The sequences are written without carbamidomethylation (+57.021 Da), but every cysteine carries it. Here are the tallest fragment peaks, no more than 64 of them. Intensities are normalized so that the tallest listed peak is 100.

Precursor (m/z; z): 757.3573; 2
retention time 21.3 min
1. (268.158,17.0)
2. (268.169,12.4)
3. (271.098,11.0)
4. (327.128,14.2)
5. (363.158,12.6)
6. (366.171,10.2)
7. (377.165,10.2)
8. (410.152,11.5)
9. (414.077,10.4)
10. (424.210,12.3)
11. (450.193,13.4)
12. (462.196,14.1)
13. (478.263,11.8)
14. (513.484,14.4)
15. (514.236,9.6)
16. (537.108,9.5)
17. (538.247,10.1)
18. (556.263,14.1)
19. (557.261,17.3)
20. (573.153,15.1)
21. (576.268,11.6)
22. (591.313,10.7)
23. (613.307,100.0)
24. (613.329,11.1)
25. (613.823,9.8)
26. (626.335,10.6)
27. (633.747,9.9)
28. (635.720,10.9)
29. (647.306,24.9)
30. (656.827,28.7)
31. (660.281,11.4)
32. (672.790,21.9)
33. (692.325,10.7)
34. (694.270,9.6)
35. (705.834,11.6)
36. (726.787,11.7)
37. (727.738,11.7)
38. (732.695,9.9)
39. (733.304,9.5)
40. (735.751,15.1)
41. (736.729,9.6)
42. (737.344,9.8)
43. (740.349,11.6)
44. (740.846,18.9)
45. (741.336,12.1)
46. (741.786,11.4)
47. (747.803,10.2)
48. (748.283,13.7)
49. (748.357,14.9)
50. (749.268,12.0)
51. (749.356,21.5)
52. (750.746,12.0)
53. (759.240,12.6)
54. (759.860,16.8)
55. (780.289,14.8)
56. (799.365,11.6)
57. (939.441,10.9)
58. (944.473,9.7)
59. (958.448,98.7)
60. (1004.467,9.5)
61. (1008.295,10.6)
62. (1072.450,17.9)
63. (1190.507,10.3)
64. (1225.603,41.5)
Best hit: NSSPGLPDVAESQGR (confidence 90%)
Modified residues: none
Calculated monoisotopic mass: 1512.7168 Da
Precursor mass error: -11.1 ppm
Precursor neutral mass: 1512.700 Da
Stretches of unproven order: N1-S2, P4-L6, P7-V9, E11-R15
Fragment assignments:
271.10 b3-H2O
556.26 b6
576.27 y5
613.31 y12++
647.31 y6
656.83 y13++
748.36 precursor-H2O++
958.45 y9
1225.60 y12

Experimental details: The sample: organism: Macaca fascicularis; material: sperm. Protease used: trypsin. The instrument in this experiment was timsTOF Pro.